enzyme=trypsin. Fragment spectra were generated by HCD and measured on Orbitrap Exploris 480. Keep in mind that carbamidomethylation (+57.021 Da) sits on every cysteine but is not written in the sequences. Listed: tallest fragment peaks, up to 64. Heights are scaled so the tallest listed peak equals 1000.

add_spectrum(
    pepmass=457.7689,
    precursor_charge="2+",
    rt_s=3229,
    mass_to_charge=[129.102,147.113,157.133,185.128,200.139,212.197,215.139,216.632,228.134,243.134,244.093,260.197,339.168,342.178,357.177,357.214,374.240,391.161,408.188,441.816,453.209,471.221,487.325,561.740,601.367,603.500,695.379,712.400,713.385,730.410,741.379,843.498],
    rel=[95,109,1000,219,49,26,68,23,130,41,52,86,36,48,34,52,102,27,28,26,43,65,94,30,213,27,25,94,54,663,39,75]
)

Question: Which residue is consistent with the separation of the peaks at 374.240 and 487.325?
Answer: Taking the difference yields 113.085, in agreement with leucine or isoleucine (L/I), residue mass 113.084.

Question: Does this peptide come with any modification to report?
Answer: The answer is no.

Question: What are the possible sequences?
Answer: ALENLNLK
Confidence: confident, 99%
Next best: nothing close

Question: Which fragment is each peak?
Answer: 157.133 a2, 730.410 y6, 185.128 b2, 601.367 y5, 228.134 int. NL, 147.113 y1, 374.240 y3, 129.102 y1-H2O, 712.400 y6-H2O, 487.325 y4, 260.197 y2, 843.498 y7, 215.139 int. LE-CO, 471.221 int. ENLN, 713.385 y6-NH3, 357.214 y3-NH3, 244.093 int. EN, 200.139 int. NL-CO, 342.178 int. NLN, 243.134 int. LE, 339.168 int. LEN-H2O, 357.177 int. LEN